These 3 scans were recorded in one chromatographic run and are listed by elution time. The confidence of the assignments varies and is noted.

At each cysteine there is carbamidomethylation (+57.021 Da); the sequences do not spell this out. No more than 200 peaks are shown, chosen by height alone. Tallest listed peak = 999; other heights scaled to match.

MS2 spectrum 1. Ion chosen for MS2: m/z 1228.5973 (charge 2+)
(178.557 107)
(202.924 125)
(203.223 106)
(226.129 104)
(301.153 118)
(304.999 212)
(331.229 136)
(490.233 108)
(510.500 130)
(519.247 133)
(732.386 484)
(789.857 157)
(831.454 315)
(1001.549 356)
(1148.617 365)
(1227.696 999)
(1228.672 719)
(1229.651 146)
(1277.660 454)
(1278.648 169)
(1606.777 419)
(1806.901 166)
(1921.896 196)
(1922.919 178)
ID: unassigned

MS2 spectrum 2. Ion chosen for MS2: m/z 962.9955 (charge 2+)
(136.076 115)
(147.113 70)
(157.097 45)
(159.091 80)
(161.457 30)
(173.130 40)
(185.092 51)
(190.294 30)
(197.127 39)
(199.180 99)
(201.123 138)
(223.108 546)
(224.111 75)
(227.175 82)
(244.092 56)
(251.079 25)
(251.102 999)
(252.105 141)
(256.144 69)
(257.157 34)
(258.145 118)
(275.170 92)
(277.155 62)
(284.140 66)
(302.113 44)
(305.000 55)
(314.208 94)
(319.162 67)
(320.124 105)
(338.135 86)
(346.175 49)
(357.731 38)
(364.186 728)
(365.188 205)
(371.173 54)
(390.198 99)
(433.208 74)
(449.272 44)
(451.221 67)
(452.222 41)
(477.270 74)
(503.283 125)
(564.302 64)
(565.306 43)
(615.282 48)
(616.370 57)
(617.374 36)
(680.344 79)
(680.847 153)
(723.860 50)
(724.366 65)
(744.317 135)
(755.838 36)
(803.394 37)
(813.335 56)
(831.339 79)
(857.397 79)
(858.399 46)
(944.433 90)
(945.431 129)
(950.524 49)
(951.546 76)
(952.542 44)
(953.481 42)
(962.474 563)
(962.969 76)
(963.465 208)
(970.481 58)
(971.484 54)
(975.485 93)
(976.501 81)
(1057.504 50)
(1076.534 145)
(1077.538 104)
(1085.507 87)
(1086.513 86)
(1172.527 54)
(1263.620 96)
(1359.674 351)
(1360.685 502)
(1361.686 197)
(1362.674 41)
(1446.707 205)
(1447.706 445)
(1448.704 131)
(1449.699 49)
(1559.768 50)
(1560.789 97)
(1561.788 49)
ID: SYLISPWTTEEILDQK with an M+2 precursor
Estimated probability: 99%
Bonds covered: 11 of 15
Labelled peaks: {"136.076": "imm(Y)", "147.113": "y_1", "157.097": "int SP-CO", "159.091": "imm(W)", "173.130": "int IS-CO", "185.092": "int SP", "199.180": "int LI-CO", "201.123": "int IS", "223.108": "a_2", "224.111": "a_2 iso1", "227.175": "int LI", "244.092": "int DQ", "251.102": "b_2", "252.105": "b_2 iso1", "256.144": "int PW-CO", "258.145": "y_2-NH3", "275.170": "y_2", "277.155": "int YL", "284.140": "int PW", "314.208": "int LIS", "346.175": "b_3-H2O", "364.186": "b_3", "365.188": "b_3 iso1", "371.173": "int SPW", "390.198": "y_3", "449.272": "a_4", "477.270": "b_4", "503.283": "y_4", "564.302": "b_5", "565.306": "b_5 iso1", "616.370": "y_5", "617.374": "y_5 iso1", "680.344": "y_11++", "680.847": "y_11++ iso1", "723.860": "y_12++", "724.366": "y_12++ iso1", "744.317": "int PWTTEE", "953.481": "precursor-NH3++", "975.485": "y_8", "1076.534": "y_9", "1077.538": "y_9 iso1", "1359.674": "y_11", "1360.685": "y_11 iso1", "1361.686": "y_11 iso2", "1446.707": "y_12", "1447.706": "y_12 iso1", "1448.704": "y_12 iso2", "1449.699": "y_12 iso3"}

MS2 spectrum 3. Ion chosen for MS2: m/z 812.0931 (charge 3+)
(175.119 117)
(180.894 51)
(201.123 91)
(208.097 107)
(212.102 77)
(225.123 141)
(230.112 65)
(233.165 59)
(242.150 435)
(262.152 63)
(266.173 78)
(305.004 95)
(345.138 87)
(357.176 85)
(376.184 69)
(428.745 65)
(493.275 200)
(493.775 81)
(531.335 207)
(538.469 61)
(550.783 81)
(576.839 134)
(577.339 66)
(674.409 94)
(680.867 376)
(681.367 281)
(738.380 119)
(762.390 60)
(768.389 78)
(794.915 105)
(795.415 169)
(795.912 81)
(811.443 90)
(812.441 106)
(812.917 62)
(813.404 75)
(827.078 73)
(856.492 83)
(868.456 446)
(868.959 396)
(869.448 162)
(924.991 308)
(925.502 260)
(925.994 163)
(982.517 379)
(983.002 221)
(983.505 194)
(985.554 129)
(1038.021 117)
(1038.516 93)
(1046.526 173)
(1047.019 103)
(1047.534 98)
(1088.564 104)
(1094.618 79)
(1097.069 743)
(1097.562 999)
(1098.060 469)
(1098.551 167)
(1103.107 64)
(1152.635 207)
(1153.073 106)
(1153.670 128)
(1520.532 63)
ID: none found

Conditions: Digestion was done with trypsin. Precursors were fragmented using HCD; instrument: Q Exactive HF-X.